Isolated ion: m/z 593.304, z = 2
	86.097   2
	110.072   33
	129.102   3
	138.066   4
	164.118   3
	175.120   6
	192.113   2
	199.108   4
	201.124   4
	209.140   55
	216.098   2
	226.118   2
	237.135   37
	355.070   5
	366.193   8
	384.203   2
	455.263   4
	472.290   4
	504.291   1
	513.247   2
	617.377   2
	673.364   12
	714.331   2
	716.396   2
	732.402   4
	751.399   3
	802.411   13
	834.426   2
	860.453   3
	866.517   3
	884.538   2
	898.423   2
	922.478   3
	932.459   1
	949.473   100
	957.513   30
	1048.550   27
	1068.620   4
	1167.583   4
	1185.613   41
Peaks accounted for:
- imm(L/I), 86.097
- imm(H), 110.072
- y1, 175.120
- int(SI), 201.124
- a2, 209.140
- b2, 237.135
- b3-H2O, 366.193
- b3, 384.203
- y4-NH3, 455.263
- y4, 472.290
- b4, 513.247
- y6, 673.364
- b6, 714.331
- y7, 802.411
- y8-NH3, 932.459
- y8, 949.473
- y9, 1048.550
Top hit: HVFESNPSIR (0.99)
Modified residues: none
Chemical formula: C52H80N16O16
Theoretical neutral mass: 1184.5938 Da
Matched intensity: 71%
Cleavages seen: 6 of 9
Protein match: Nuclear respiratory factor 1 (NRF1, Q16656)
Protein positions: 95-104
Taxon: Homo sapiens
Precursor neutral mass: 1184.593 Da

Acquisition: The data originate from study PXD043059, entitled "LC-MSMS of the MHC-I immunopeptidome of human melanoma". In terms of species, the sample is from Homo sapiens. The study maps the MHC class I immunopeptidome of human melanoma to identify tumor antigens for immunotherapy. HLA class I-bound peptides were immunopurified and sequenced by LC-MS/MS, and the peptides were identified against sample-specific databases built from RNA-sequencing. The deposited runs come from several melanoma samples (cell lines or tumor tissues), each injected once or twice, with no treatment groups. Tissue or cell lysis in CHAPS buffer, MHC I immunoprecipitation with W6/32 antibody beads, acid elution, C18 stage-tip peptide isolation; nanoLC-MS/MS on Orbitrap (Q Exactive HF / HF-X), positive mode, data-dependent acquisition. Experimental condition: extract: MHC class I immunoprecipitated peptides. Sample preparation did not include digestion with a protease.